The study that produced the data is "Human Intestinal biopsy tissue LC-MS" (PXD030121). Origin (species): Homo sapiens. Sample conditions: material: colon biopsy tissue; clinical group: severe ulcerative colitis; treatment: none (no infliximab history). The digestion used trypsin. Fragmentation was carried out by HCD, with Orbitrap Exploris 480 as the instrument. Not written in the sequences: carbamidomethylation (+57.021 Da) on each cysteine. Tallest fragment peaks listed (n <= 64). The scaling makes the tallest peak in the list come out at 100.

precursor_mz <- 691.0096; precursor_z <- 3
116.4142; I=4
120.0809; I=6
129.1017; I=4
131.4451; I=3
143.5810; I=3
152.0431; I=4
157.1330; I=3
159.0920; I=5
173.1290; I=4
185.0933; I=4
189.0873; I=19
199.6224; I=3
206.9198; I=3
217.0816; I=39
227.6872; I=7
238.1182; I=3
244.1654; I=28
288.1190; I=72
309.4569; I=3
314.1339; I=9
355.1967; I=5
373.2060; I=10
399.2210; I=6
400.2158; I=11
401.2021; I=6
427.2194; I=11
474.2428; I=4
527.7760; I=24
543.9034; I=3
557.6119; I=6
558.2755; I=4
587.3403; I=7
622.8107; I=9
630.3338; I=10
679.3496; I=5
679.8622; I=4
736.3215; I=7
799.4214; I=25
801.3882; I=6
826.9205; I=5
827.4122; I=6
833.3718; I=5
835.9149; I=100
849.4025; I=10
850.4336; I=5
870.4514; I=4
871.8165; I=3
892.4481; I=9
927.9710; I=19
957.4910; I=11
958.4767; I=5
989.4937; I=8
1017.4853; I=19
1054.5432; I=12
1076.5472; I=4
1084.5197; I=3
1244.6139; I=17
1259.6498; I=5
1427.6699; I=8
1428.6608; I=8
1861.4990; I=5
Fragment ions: 129.1017 = y1-H2O | 185.0933 = int. PS | 189.0873 = a2 | 217.0816 = b2 | 244.1654 = y2 | 288.1190 = b3 | 355.1967 = y3-H2O | 373.2060 = y3 | 400.2158 = y7^2+ | 401.2021 = b4 | 427.2194 = y8-NH3^2+ | 527.7760 = y10^2+ | 587.3403 = y5 | 736.3215 = b7 | 799.4214 = y7 | 826.9205 = y16-H2O^2+ | 827.4122 = y16-NH3^2+ | 835.9149 = y16^2+ | 849.4025 = b8 | 870.4514 = y8 | 892.4481 = y17^2+ | 927.9710 = y18^2+ | 957.4910 = y9 | 989.4937 = a10 | 1017.4853 = b10 | 1054.5432 = y10
Best hit: SEALPTDLPAPSAPDLTEPK and a sodium ion in place of a proton (+21.982 Da), position not fixed by the fragments 0.90
From protein: Glucosidase 2 subunit beta (PRKCSH, P14314); Residues: 282-301; Taxon: Homo sapiens; Precursor neutral mass: 2070.007 Da